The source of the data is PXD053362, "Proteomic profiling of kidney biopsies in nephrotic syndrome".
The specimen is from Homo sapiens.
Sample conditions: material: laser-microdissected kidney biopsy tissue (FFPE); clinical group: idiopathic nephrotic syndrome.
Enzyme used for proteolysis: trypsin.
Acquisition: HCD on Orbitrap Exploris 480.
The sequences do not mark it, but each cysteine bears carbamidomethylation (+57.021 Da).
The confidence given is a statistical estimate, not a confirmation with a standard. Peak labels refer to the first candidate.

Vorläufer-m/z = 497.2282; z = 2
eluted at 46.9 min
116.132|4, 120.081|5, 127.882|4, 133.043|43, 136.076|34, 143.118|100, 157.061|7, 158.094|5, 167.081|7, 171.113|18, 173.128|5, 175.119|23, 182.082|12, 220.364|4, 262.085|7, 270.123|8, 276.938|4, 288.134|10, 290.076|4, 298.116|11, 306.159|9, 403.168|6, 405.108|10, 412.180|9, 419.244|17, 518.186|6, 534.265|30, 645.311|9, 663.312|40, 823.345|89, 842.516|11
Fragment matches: 175.119 = y1+ | 306.159 = y2+ | 419.244 = y3+ | 534.265 = y4+ | 663.312 = y5+ | 823.345 = y6+ | 412.180 = y6++ | 171.113 = b2+ | 158.094 = y1-NH3+ | 645.311 = y5-H2O+ | 403.168 = y6-H2O++ | 143.118 = a2+ | 405.108 = internal CED | 133.043 = imm C(cam)
Top hit: GICEDLMR (secure)
Formula: C39H68N12O14S2; Calculated monoisotopic mass: 992.4419 Da; Precursor error: -0.1 ppm; Intensity explained: 74%; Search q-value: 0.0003; Protein match: Cubilin (CUBN, O60494); Position in protein: 228-235; Organism: Homo sapiens; Peptide ends: one end was not made by the enzyme; Stretches of unproven order: G1-I2